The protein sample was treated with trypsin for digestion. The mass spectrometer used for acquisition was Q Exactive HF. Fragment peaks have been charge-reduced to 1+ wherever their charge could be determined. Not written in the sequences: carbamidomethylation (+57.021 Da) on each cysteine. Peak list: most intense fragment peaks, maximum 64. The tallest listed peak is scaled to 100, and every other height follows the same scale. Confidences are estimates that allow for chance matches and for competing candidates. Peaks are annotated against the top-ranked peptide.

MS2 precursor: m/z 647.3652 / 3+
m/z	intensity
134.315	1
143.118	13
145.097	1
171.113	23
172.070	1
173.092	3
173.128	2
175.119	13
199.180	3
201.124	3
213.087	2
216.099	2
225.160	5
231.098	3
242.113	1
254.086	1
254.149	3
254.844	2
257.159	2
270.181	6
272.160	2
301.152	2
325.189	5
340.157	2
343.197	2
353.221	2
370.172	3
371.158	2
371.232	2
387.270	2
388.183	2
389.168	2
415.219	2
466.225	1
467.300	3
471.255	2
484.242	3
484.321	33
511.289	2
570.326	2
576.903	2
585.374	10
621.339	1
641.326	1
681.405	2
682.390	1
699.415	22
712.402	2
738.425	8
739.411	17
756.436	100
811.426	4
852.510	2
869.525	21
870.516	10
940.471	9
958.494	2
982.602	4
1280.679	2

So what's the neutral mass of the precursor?
Mass (neutral) 1939.074 Da, computed as (m/z − 1.00728) × 3.

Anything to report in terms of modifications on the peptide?
Nope.

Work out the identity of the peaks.
a2 = 143.118, internal TA-CO = 145.097, b2 = 171.113, internal GN = 172.070, internal TA = 173.092, internal VT-CO = 173.128, y1 = 175.119, internal VT = 201.124, internal TE-H2O = 213.087, internal QS = 216.099, internal TE = 231.098, internal AVT-H2O = 254.149, y2-NH3 = 257.159, b3 = 270.181, internal AVT = 272.160, internal TAQ = 301.152, internal AVTA = 343.197, b4-H2O = 353.221, internal GNTP = 370.172, b4 = 371.232, y3 = 387.270, internal TAQS = 388.183, internal SATE = 389.168, internal ATEL = 415.219, y4-NH3 = 467.300, y4 = 484.321, b6 = 570.326, y5 = 585.374, y6-H2O = 681.405, y6-NH3 = 682.390, y6 = 699.415, y7-H2O = 738.425, y7-NH3 = 739.411, y7 = 756.436, b9-H2O = 811.426, y8-NH3 = 852.510, y8 = 869.525, b10-H2O = 940.471, b10 = 958.494, y9 = 982.602

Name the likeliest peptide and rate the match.
VAVTAQSATELIGNTPLVR
Posterior probability: 99%

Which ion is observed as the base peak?
For m/z 756.436, the assignment is y7: the last 7 residues (GNTPLVR), charge 1+.

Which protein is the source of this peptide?
Cystathionine beta-synthase (BJF96_g3235, A0A444RSI8), residues 12 to 30.